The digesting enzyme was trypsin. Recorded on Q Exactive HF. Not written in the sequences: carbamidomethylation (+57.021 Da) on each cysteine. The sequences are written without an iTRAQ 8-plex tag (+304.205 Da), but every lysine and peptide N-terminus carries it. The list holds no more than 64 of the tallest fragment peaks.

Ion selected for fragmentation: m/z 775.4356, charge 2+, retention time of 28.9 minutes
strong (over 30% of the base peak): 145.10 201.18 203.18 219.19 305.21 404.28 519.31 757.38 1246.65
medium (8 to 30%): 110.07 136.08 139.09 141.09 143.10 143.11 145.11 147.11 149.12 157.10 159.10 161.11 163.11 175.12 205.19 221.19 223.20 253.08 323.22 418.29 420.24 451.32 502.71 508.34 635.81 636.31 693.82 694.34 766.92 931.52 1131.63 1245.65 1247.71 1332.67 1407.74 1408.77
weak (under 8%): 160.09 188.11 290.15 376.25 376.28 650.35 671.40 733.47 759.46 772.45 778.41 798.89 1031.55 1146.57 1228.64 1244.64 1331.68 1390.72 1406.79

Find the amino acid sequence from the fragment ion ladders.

Precursor record: m/z 775.4356 | charge 2+ | neutral mass 1548.857 Da.

The y ions, taken from the C-terminus, build up from water plus a proton (19.018):
y1 451.32: +432.30 = K(+304.21)
y2 508.34: +57.02 = G
y3 671.40: +163.06 = Y
y4 772.45: +101.05 = T
y6 1031.55: +259.10 = a gap, perhaps C(+57.02) + V, or M + Q
y7 1146.57: +115.02 = D
From the last y ion to the whole peptide (MH+): 403.29 = V with the terminal +304.21

Beginning at a proton (1.007), read the b ions from the N-terminus:
b1 404.28: +403.27 = V with the terminal +304.21
b2 519.31: +115.03 = D
b3 650.35: +131.04 = M
b4 778.41: +128.06 = Q

Assigned peptide VDMQTYGK, theoretical mass 1548.843 Da.

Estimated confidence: strong
Ion assignments: 136.08 = Imm-Y, 376.28 = a1, 404.28 = b1, 451.32 = y1, 508.34 = y2, 519.31 = b2, 650.35 = b3, 671.40 = y3, 766.92 = prec-NH3++, 772.45 = y4, 778.41 = b4, 1031.55 = y6, 1146.57 = y7